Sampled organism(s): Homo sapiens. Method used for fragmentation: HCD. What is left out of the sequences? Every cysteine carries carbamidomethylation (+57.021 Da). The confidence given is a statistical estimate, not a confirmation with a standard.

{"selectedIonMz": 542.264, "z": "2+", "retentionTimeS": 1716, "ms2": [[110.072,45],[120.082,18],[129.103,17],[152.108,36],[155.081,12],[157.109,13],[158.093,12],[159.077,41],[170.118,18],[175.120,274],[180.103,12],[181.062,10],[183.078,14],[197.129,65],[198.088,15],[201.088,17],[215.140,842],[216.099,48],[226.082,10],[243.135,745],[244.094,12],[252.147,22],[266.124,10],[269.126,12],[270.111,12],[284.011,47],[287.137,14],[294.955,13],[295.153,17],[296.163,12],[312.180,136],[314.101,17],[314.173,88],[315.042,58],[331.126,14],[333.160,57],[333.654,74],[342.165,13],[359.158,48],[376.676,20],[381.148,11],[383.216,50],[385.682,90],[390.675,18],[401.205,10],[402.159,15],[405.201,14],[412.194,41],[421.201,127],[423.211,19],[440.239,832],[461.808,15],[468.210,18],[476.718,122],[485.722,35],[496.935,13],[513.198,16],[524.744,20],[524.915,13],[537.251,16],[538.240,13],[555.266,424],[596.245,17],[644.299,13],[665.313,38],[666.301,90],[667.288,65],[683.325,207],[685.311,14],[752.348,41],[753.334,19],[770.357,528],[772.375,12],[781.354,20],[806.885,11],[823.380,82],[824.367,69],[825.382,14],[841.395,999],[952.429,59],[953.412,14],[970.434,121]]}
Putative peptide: LEASQDGAHR
P(correct): 99%
Competing matches: none close
PTMs: none
Monoisotopic mass: 1082.5105 Da
Bond coverage: 9 of 9
Species: Homo sapiens
Precursor neutral mass: 1082.513 Da
Residues the ladder does not order: none
Fragment annotation: 110.07 (imm H), 157.11 (y1-H2O), 158.09 (y1-NH3), 159.08 (internal-AS), 175.12 (y1), 183.08 (internal-EA-H2O), 198.09 (internal-SQ-H2O), 201.09 (internal-EA), 215.14 (a2), 216.10 (internal-SQ), 243.14 (b2), 244.09 (internal-QD), 266.12 (internal-GAH), 269.13 (internal-ASQ-H2O), 287.14 (internal-ASQ), 295.15 (y2-NH3), 296.16 (b3-H2O), 312.18 (y2), 314.17 (b3), 331.13 (internal-SQD), 333.16 (y6-H2O++), 333.65 (y6-NH3++), 342.17 (y6++), 376.68 (y7-H2O++), 383.22 (y3), 385.68 (y7++), 401.21 (b4), 412.19 (y8-H2O++), 421.20 (y8++), 423.21 (y4-NH3), 440.24 (y4), 476.72 (y9-H2O++), 485.72 (y9++), 537.25 (y5-H2O), 538.24 (y5-NH3), 555.27 (y5), 665.31 (y6-H2O), 666.30 (y6-NH3), 683.33 (y6), 752.35 (y7-H2O), 753.33 (y7-NH3), 770.36 (y7), 823.38 (y8-H2O), 824.37 (y8-NH3), 841.40 (y8), 952.43 (y9-H2O), 953.41 (y9-NH3), 970.43 (y9)